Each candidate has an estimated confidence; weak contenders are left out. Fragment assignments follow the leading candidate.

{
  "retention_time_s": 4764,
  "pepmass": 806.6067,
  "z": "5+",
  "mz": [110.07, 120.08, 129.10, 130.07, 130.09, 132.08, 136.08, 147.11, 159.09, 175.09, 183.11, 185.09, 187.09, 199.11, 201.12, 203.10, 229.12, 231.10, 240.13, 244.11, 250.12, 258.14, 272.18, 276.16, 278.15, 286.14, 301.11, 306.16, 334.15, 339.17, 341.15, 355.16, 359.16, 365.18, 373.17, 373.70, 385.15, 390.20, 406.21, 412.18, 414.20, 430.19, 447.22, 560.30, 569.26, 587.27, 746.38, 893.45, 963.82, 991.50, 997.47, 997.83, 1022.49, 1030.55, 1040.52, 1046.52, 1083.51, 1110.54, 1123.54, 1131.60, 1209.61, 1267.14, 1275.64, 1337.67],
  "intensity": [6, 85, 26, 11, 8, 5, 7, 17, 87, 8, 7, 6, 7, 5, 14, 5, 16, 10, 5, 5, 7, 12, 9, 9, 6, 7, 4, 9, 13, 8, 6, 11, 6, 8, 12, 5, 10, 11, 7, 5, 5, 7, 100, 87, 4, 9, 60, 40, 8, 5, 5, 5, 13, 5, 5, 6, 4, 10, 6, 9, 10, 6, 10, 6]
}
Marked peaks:
- y1, 147.11
- y2, 276.16
- y3, 390.20
- y4, 447.22
- y5, 560.30
- y6, 746.38
- y6^2, 373.70
- y7, 893.45
- y8, 1022.49
- y9, 1123.54
- b2, 229.12
- b3, 286.14
- b4, 373.17
- b6, 587.27
- b22^2, 1275.64
- y1-H2O, 129.10
- y1-NH3, 130.09
- y3-NH3^2, 187.09
- y4-NH3, 430.19
- y6-NH3^2, 365.18
- b4-H2O, 355.16
- b6-H2O, 569.26
- b22-NH3^2, 1267.14
- a2, 201.12
- a3, 258.14
- SP internal, 185.09
- PT internal, 199.11
- TT internal, 203.10
- TE internal, 231.10
- GNE internal, 301.11
- FW-CO internal, 306.16
- FW internal, 334.15
- DGSV internal, 359.16
- LGNE internal, 414.20
- imm H, 110.07
- imm F, 120.08
- imm Y, 136.08
- imm W, 159.09
First choice: LDGSVDFKKNWIQYKEGFGHLSPTGTTEFWLGNEK
ID confidence: 0.90
PTMs: none
Elemental formula: C186H270N46O55
Monoisotopic mass: 4027.9745 Da
Explained intensity: 81%
Bonds covered: 14 of 34
Source protein: Fibrinogen gamma chain (FGG, P02679)
Residues: 224-258

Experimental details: The material is from Homo sapiens. Sample details: clinical group: histologically normal; time: adult; material: rectum; extract: basic reversed-phase peptide fractionation; method: basic reversed-phase fractionation, LTQ Orbitrap Elite; fraction: 04. Cleaved with trypsin. Fragmentation mode: HCD.